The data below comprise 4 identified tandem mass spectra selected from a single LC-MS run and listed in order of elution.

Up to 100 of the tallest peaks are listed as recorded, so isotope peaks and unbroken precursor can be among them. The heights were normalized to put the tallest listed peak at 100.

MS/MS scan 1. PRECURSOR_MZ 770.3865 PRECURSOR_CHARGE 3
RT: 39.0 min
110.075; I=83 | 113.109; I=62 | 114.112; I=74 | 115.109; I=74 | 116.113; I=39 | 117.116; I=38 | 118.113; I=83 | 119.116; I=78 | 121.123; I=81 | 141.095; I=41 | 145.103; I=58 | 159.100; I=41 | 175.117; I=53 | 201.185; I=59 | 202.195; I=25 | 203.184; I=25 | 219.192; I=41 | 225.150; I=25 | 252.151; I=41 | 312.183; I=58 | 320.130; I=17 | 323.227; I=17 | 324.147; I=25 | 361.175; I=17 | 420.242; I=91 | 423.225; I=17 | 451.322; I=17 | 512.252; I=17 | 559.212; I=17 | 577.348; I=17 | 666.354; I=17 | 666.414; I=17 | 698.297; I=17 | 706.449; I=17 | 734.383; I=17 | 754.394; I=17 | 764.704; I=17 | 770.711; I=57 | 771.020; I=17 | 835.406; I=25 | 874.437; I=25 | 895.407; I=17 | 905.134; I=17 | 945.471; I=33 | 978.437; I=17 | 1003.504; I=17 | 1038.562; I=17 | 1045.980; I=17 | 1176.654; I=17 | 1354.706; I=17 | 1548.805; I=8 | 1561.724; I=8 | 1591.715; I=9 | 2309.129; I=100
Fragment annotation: 175.12 = y(1) | 312.18 = y(2) | 512.25 = y(4) | 835.41 = y(6) | 666.35 = y(10)++ | 945.47 = y(14)++ | 420.24 = b(1) | 734.38 = b(3) | 978.44 = b(5) | 764.70 = precursor-NH3+++ | 113.11 = reporter | 114.11 = reporter | 115.11 = reporter | 116.11 = reporter | 117.12 = reporter | 118.11 = reporter | 119.12 = reporter
Assignment: [iTRAQ8plex]-DQWEDRIQVWHAEHR [confident]
Protein: Ezrin (EZR, P15311)

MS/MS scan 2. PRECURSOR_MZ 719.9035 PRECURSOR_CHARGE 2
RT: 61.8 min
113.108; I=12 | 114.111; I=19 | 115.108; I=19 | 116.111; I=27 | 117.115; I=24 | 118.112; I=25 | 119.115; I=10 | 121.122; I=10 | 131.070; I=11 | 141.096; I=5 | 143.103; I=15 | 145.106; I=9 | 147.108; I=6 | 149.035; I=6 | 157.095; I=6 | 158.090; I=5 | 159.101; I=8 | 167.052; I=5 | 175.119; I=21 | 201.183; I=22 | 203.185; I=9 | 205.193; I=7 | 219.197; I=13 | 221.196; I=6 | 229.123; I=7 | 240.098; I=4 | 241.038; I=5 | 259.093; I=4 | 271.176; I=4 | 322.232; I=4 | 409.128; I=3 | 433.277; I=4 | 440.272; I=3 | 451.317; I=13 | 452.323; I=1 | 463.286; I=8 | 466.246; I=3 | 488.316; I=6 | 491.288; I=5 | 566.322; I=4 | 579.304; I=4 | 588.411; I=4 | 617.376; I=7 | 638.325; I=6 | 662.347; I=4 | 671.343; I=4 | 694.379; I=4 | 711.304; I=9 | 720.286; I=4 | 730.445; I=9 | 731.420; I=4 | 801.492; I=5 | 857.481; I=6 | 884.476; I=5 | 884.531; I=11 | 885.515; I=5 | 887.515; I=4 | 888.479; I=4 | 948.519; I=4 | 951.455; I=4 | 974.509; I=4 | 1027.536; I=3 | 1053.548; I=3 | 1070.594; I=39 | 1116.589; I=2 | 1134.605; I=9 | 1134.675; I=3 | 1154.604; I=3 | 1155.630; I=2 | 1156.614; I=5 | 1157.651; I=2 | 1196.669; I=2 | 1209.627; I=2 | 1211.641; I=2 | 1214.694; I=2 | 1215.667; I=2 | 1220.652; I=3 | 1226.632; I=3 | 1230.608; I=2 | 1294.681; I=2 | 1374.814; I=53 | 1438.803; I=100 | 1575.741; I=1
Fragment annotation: 175.12 = y(1) | 488.32 = y(4) | 730.45 = y(6) | 801.49 = y(7) | 948.52 = y(8) | 491.29 = b(1) | 638.33 = b(2) | 158.09 = y(1)-NH3 | 271.18 = y(2)-NH3 | 466.25 = y(8)-NH3++ | 1438.80 = precursor | 113.11 = reporter | 114.11 = reporter | 115.11 = reporter | 116.11 = reporter | 117.12 = reporter | 118.11 = reporter | 119.12 = reporter | 121.12 = reporter
Assignment: [iTRAQ8plex]-WM[Oxidation]ALESILR [probable]
Protein: Receptor tyrosine-protein kinase erbB-2 (ERBB2, P04626)

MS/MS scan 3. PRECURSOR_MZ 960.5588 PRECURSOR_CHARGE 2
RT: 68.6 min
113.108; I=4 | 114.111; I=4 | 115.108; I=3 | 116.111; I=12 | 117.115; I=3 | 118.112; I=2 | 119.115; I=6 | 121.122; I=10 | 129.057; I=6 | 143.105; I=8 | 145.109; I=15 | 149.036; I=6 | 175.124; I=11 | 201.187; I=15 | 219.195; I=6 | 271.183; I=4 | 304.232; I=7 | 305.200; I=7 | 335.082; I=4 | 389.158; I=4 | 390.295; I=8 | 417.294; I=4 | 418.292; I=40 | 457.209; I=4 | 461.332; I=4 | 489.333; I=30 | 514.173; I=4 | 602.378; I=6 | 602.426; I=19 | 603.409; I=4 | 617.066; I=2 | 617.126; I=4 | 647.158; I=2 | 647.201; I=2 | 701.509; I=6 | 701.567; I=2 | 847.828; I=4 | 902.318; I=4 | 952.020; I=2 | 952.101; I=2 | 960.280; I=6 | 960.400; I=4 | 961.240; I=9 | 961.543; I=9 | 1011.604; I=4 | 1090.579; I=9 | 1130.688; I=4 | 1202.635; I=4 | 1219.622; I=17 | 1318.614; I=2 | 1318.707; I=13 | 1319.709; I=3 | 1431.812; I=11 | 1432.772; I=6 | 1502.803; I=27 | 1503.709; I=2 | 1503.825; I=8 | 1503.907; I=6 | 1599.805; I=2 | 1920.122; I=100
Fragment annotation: 1090.58 = y(9) | 1219.62 = y(10) | 1318.71 = y(11) | 1431.81 = y(12) | 1502.80 = y(13) | 418.29 = b(1) | 489.33 = b(2) | 602.43 = b(3) | 390.30 = a(1) | 461.33 = a(2) | 113.11 = reporter | 114.11 = reporter | 115.11 = reporter | 116.11 = reporter | 117.12 = reporter | 118.11 = reporter | 119.12 = reporter | 121.12 = reporter | 1319.71 = y(11) iso1
Assignment: [iTRAQ8plex]-LALVEENGIFELLR [probable]
Protein: Plakophilin-3 (PKP3, Q9Y446)

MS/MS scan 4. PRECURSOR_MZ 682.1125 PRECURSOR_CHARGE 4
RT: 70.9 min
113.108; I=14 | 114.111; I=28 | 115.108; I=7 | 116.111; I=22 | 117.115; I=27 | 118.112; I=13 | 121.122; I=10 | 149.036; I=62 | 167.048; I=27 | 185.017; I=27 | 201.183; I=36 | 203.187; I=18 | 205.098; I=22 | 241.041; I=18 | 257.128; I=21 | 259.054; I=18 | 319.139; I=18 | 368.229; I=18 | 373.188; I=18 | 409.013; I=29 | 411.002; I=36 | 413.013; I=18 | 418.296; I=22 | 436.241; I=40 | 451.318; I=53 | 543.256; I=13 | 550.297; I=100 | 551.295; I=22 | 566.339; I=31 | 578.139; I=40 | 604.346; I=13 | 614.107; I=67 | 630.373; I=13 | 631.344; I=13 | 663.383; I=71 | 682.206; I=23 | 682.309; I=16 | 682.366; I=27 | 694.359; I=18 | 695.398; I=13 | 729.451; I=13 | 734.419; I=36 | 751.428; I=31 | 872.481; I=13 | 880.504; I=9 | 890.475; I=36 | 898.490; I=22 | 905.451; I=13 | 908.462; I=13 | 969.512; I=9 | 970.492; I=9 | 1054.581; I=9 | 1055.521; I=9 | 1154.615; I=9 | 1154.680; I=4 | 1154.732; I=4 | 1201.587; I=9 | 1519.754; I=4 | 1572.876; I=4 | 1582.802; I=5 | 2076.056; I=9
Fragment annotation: 451.32 = y(1) | 566.34 = y(2) | 751.43 = y(4) | 898.49 = y(5) | 969.51 = y(6) | 550.30 = b(2) | 663.38 = b(3) | 734.42 = b(4) | 908.46 = b(6) | 1154.62 = b(8) | 890.48 = b(6)-H2O | 319.14 = int. NGF | 113.11 = reporter | 114.11 = reporter | 115.11 = reporter | 116.11 = reporter | 117.12 = reporter | 118.11 = reporter | 121.12 = reporter | 551.30 = b(2) iso1
Assignment: [iTRAQ8plex]-MNLASSFVNGFVNAAFGQDK[iTRAQ8plex] [probable]
Protein: 26S proteasome non-ATPase regulatory subunit 2 (PSMD2, Q13200)

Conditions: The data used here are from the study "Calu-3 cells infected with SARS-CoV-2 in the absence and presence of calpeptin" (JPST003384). Sample organism: Homo sapiens. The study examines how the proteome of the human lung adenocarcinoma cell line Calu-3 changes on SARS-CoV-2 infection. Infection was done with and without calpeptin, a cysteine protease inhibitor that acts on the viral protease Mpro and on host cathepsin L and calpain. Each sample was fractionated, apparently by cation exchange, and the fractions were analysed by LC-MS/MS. The proteins were cleaved with trypsin. Instrument: TripleTOF 5600.